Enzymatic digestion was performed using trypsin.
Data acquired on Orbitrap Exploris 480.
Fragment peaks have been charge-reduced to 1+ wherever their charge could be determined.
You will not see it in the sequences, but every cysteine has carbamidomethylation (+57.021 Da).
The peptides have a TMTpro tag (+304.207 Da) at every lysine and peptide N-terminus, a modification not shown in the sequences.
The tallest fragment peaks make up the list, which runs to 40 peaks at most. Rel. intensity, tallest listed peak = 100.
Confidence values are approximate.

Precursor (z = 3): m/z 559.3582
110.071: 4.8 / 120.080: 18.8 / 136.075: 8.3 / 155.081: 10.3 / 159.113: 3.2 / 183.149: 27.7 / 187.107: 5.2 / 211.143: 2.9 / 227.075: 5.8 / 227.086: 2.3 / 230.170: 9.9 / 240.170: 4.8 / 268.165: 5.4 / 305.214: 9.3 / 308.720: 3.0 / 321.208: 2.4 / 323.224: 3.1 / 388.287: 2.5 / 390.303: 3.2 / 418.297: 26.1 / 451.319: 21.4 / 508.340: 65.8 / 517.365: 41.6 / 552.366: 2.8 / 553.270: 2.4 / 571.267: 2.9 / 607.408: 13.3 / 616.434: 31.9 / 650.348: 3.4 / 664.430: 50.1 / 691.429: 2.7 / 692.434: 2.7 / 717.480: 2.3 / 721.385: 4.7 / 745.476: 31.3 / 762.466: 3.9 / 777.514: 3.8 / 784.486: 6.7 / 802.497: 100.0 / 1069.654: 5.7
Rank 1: IVVEGPIGVGK
Confidence in the match: 99%
PTMs: only the fixed ones | Formula: C65[13C]14H136N14[15N]4O20 | Calculated mass: 1675.0529 Da | Explained intensity: 82% | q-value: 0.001
Matched peaks: internal-GP 155.081, internal-PI-28 183.149, internal-PI 211.143, internal-GPI 268.165, cleaved tag 305.214, a1 390.303, b1 418.297, y1 451.319, y2 508.340, b2 517.365, y3 607.408, b3 616.434, y4 664.430, a4 717.480, b4 745.476, y5 777.514, b5-18 784.486, b5 802.497, b8 1069.654